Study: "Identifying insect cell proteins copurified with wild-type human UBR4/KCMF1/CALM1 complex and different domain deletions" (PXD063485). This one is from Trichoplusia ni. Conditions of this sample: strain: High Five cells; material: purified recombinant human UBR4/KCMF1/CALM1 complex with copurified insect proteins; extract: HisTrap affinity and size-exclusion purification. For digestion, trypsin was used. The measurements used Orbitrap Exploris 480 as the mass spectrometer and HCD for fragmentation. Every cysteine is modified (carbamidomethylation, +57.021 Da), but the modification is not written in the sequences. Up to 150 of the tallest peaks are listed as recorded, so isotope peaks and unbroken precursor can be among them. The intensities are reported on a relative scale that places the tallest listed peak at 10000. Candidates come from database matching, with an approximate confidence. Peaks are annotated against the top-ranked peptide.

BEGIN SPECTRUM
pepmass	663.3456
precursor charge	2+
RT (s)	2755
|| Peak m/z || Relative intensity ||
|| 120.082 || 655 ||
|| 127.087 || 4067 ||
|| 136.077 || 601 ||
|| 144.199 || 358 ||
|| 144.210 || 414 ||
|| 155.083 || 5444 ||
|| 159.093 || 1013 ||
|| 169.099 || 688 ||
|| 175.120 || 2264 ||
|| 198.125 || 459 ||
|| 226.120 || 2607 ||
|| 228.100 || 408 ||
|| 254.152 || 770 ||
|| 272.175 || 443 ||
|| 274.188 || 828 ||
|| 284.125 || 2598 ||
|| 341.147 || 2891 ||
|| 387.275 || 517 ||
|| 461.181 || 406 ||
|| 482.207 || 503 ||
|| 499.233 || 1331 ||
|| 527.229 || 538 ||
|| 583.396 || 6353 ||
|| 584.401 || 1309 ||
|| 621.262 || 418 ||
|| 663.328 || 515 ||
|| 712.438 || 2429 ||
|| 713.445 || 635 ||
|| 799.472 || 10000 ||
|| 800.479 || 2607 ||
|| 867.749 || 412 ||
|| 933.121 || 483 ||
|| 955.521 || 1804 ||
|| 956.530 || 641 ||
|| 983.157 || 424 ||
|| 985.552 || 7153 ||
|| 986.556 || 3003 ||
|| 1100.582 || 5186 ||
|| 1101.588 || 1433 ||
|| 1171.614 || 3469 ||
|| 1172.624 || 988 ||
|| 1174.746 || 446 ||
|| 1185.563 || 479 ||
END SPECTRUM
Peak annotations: 127.087 a2, 155.083 b2, 159.093 W immonium, 169.099 internal PA, 175.120 y1, 198.125 a3, 226.120 b3, 274.188 y2, 284.125 internal PAD, 341.147 b4, 387.275 y3, 499.233 a5, 527.229 b5, 583.396 y5, 584.401 y5 M+1, 712.438 y6, 713.445 y6 M+1, 799.472 y7, 800.479 y7 M+1, 985.552 y8, 986.556 y8 M+1, 1100.582 y9, 1101.588 y9 M+1, 1171.614 y10, 1172.624 y10 M+1
Best match: GPADWSEPVLVR [0.99]
Molecular formula: C60H92N16O18 | Monoisotopic mass: 1324.6776 Da | Intensity explained: 87% | Cleavages seen: 9 of 11 | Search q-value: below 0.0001 | Residues the ladder does not order: G1-P2, P8-V9